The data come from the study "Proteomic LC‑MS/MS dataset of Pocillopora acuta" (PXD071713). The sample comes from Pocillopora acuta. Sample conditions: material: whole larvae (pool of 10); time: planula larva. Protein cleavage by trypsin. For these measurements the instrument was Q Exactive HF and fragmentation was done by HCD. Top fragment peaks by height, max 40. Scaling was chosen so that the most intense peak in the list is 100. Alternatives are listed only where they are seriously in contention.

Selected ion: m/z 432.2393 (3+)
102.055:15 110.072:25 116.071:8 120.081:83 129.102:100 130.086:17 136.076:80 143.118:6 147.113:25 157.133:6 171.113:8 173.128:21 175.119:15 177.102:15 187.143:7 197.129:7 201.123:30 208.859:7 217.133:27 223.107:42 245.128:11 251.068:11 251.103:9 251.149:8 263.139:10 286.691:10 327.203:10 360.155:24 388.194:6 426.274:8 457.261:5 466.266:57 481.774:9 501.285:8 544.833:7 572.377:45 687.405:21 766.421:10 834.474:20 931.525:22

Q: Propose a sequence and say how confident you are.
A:
  ISYPFDPTKVK - 0.99

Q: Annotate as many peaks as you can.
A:
129.10	y1-H2O
120.08	Imm-F
136.08	Imm-Y
466.27	y8(2+)
572.38	y5
223.11	int. SY-CO
201.12	b2
217.13	int. PF-CO
147.11	y1
360.16	int. PFD
931.53	y8
687.41	y6
173.13	a2
834.47	y7
130.09	y1-NH3
245.13	int. PF
286.69	y5(2+)
327.20	int. PTK
251.10	int. SY
426.27	int. PTKV
457.26	y8-H2O(2+)

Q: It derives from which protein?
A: Calponin-homology (CH) domain-containing protein (pdam_00020414, A0A3M6UWJ8, Pocillopora damicornis), residues 1011 to 1021; it is shared, with other genes numbering 1.

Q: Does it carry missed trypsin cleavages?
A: The missed-cleavage count is 1, with no cut after K9.

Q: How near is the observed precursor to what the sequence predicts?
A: Theory gives m/z 432.2396; the error is then -0.6 ppm.